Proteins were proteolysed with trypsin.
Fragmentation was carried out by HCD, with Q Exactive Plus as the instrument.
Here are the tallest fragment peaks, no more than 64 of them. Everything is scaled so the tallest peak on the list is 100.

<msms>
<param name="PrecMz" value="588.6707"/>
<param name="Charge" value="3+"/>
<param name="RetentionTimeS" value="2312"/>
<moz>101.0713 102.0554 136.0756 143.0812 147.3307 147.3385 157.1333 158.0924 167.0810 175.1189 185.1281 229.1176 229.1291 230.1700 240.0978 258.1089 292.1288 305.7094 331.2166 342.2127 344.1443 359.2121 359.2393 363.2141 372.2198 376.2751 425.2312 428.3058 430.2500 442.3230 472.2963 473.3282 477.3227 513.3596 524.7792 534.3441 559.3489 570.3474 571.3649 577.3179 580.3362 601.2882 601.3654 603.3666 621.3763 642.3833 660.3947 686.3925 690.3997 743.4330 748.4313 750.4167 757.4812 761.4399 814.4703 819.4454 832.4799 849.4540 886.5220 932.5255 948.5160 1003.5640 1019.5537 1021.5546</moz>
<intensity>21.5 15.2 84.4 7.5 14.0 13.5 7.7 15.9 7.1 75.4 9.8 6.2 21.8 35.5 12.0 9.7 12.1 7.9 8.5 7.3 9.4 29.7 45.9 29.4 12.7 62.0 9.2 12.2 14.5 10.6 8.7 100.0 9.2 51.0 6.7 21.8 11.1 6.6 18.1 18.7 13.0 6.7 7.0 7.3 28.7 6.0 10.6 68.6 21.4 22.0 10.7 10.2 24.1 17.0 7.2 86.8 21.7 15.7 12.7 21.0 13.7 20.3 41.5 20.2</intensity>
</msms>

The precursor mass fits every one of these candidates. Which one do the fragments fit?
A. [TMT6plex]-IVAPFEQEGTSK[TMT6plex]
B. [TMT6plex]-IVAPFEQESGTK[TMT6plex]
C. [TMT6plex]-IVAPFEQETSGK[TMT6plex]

Answer B: [TMT6plex]-IVAPFEQESGTK[TMT6plex]. Ion matches (b and y): 7 for A, 9 for B and 7 for C.

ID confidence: near certain, 99%
Assignments:
immonium Q	101.0713
immonium E	102.0554
tag ion	230.1700
y1	376.2751
b2	442.3230
y2	477.3227
b3	513.3596
y3	534.3441
y4-H2O	603.3666
y4	621.3763
y5	750.4167
b5	757.4812
b6	886.5220
Likely co-fragmented peptide: [TMT6plex]-EAFLEIAR/2 at m/z 589.34, with y1 175.1189, y3 359.2393, b2 430.2500, b3 577.3179, y5 601.3654, b4 690.3997, y6 748.4313, b5 819.4454, b6 932.5255, b7 1003.5640